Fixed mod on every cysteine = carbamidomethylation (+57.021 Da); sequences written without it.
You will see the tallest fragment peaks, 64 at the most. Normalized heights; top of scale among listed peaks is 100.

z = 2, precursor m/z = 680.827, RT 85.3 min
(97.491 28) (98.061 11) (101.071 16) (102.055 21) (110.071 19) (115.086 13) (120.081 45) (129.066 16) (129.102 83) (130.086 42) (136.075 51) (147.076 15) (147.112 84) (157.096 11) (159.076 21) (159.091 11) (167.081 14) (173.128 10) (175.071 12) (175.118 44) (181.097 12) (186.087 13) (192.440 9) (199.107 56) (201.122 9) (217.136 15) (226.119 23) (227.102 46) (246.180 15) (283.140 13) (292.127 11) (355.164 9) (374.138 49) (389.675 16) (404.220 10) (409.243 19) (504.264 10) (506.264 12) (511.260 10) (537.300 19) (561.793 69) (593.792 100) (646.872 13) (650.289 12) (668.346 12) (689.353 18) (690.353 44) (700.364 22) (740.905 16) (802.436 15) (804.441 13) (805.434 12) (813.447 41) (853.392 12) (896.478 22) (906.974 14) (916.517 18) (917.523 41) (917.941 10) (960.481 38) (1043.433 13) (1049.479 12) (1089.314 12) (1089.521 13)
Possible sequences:
1) SSPEM[Oxidation]LYQYVK (high)
PTMs: oxidation on M5; Elemental formula: C61H93N13O20S; Monoisotopic mass: 1359.6381 Da; Cleavages seen: 9 of 10; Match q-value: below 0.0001; Source protein: RNA polymerase II-associated protein 3 (Rpap3, Q9D706); Location: 556-566
What each peak is: 593.792 is y9++ | 147.112 is y1 | 129.102 is y1-H2O | 561.793 is y9-CH4SO++ | 136.075 is imm(Y) | 374.138 is internal-PEM[Oxidation] | 130.086 is y1-NH3 | 813.447 is y6 | 960.481 is y7 | 700.364 is y5 | 896.478 is y7-CH4SO | 102.055 is imm(E) | 537.300 is y4 | 409.243 is y3 | 101.071 is imm(Q) | 246.180 is y2 | 147.076 is a2 | 1089.521 is y8 | 175.071 is b2

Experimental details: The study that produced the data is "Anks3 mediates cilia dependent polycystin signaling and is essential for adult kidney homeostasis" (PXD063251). Source species: Mus musculus. Sample conditions: strain: Pkd1 flox/flox; Pax8rtTA; TetOCre; material: primary kidney cell culture; extract: anti-Anks3 immunoprecipitate, 75 kDa gel band. Digestion protease: trypsin. Mass spectrometer used: Q Exactive Plus.